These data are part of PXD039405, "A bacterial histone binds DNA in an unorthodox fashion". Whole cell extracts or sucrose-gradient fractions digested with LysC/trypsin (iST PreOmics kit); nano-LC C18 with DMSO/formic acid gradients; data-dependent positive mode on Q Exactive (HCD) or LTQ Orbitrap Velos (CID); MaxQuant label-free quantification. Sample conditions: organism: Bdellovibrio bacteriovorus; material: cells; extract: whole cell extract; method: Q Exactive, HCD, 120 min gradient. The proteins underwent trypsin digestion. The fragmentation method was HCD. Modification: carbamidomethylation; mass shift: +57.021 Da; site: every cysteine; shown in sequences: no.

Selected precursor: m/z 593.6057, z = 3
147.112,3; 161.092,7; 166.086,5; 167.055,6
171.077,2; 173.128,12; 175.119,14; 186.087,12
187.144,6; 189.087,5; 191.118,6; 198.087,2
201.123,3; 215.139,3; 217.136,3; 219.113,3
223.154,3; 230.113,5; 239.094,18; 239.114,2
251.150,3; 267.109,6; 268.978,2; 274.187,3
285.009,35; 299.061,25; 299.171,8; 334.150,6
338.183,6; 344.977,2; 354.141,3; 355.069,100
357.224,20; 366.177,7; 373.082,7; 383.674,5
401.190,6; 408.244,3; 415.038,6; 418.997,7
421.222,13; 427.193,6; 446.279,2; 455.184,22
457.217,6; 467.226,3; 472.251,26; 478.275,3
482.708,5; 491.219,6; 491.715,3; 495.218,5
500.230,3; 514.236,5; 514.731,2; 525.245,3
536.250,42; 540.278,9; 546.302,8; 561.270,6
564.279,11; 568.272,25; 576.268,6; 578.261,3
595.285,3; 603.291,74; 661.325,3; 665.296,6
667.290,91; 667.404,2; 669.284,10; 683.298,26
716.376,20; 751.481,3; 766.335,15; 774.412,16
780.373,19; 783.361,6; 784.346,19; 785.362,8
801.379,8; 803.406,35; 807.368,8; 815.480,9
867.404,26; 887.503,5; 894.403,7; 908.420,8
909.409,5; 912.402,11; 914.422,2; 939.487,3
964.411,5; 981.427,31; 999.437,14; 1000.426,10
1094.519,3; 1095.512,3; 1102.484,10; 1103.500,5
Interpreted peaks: y1 = 175.119, y2 = 274.187, y3 = 421.222, y4 = 536.250, y5 = 667.290, y5++ = 334.150, y6 = 780.373, y7 = 867.404, b2 = 189.087, b4 = 455.184, b5 = 568.272, b6 = 683.298, b7 = 784.346, b8 = 912.402, b9 = 999.437, y3-CH4SO = 357.224, y4-CH4SO = 472.251, y5-CH4SO = 603.291, y6-CH4SO = 716.376, y7-CH4SO = 803.406, b2-H2O = 171.077, b7-H2O = 766.335, b7-H2O++ = 383.674, b8-H2O = 894.403, b9-H2O = 981.427, b9-H2O++ = 491.219, b10-H2O = 1094.519, a2 = 161.092, a4 = 427.193, a5 = 540.278, int SEH = 354.141, int HID = 366.177, int SEHI = 467.226, int EHID = 495.218
Rank 1: TSEHIDTQSIMDM[+15.9949]VR (very high, 99%)
PTMs: oxidation on M13
Intensity explained: 55%
Cleavages seen: 12 of 14
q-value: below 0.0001
Likely interfering peptide: GQLILDGGSGIR (2+, m/z 593.33): b2 = 186.087, b3 = 299.171, y6 = 546.302, y7 = 661.325, y8 = 774.412